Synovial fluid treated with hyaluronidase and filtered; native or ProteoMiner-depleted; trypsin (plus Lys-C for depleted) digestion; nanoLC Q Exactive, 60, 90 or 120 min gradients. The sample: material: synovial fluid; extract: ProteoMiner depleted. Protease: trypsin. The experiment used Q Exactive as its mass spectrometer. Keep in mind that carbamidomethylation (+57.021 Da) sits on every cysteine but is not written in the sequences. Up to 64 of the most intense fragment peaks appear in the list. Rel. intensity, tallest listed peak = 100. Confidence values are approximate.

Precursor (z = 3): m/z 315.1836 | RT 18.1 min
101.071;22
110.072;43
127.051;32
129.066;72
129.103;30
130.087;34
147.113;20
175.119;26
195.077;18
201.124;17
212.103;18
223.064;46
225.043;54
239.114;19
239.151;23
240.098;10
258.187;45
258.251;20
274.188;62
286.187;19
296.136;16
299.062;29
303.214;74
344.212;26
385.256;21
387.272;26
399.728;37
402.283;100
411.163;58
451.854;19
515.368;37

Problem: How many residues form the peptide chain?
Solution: It contains 8 residues.

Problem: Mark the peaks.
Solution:
| m/z | ion |
|---|---|
| 147.11 | y1 |
| 303.21 | y2 |
| 402.28 | y3 |
| 515.37 | y4 |
| 258.19 | y4(2+) |
| 344.21 | y6(2+) |
| 129.10 | y1-H2O |
| 130.09 | y1-NH3 |
| 286.19 | y2-NH3 |
| 385.26 | y3-NH3 |
| 399.73 | y7-NH3(2+) |
| 239.11 | b2-H2O |
| 240.10 | b2-NH3 |
| 296.14 | b3-H2O |
| 411.16 | b4-H2O |
| 101.07 | a1 |

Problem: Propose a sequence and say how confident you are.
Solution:
1) QQGDLVRK	99%